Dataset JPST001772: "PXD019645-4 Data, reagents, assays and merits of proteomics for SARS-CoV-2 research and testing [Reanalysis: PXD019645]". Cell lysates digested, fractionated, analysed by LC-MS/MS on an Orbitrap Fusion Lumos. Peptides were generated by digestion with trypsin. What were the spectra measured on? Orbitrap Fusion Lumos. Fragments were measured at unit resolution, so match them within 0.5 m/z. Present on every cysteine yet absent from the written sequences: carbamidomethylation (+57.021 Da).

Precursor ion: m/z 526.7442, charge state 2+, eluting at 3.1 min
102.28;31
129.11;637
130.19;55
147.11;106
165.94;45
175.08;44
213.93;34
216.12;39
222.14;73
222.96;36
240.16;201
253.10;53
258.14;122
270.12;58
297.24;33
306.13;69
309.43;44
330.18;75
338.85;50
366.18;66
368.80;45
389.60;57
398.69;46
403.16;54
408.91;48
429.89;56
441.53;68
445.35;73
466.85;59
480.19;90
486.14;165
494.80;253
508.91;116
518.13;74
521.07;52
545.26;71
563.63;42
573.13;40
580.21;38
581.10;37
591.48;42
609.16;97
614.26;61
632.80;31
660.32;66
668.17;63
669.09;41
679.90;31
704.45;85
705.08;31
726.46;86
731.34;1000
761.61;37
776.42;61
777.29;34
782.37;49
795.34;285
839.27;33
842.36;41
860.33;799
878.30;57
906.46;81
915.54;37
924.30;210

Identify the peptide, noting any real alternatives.
KEWESM(ox)AR (confidence 99%)

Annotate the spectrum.
b7-H2O	860.33
y6	795.34
y7	924.30
b2-H2O	240.16
b2	258.14
y5	609.16
y4	480.19
a4	545.26
b5	660.32
b7	878.30
y1	175.08

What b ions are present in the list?
b2, b5 and b7.

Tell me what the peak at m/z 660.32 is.
m/z 660.32, ion b5, the first 5 residues (KEWES), charge 1+.

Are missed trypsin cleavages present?
1 missed: after K1.